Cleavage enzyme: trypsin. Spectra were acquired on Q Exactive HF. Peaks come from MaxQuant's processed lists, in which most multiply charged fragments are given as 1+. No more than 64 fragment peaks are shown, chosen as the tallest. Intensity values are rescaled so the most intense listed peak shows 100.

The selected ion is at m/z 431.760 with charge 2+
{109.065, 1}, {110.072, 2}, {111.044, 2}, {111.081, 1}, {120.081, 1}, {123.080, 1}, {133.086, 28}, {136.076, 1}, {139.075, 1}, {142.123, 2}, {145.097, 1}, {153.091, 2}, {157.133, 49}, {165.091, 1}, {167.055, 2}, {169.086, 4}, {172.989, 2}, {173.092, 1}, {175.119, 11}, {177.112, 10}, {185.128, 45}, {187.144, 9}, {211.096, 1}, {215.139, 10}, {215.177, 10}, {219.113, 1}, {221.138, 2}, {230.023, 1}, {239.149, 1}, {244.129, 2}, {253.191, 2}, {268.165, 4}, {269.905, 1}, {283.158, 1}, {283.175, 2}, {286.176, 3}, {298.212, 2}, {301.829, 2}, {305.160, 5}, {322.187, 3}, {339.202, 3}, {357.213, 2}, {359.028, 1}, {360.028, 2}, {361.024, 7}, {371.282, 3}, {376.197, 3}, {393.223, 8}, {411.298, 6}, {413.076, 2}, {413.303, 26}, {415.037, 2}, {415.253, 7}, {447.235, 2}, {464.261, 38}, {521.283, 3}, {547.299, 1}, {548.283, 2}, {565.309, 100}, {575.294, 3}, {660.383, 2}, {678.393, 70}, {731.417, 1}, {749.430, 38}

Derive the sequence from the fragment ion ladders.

A precursor at m/z 431.760 with charge 2+ means a neutral mass of 861.505 Da.

From a start of water plus a proton (19.018), the y ions read from the C-terminal end:
y1 175.119: +156.101 = R
y2 322.187: +147.068 = F
y3 393.223: +71.036 = A
y4 464.261: +71.038 = A
y5 565.309: +101.048 = T
y6 678.393: +113.084 = L/I
y7 749.430: +71.037 = A
From the last y ion to the whole peptide (MH+): 113.08 = L/I

From the N-terminus, the b series, with one proton (1.007) as its origin:
b2 185.128: +184.121 = a gap that could be A + L/I
b3 298.212: +113.084 = L/I

LAITAAFR, calculated mass 861.507 Da, is the peptide that was matched. The steps do not tell L from I, so the letters chosen there are not shown by the ladders.

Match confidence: 99%
Identified fragments:
175.119  y1
322.187  y2
393.223  y3
464.261  y4
565.309  y5
283.158  y5++
678.393  y6
749.430  y7
185.128  b2
298.212  b3
305.160  y2-NH3
376.197  y3-NH3
447.235  y4-NH3
547.299  y5-H2O
548.283  y5-NH3
660.383  y6-H2O
731.417  y7-H2O
157.133  a2
145.097  int TA-CO
173.092  int TA
187.144  int IT-CO
215.139  int IT
219.113  int AF
244.129  int TAA
268.165  int AIT-H2O
286.176  int AIT
357.213  int AITA
120.081  immonium F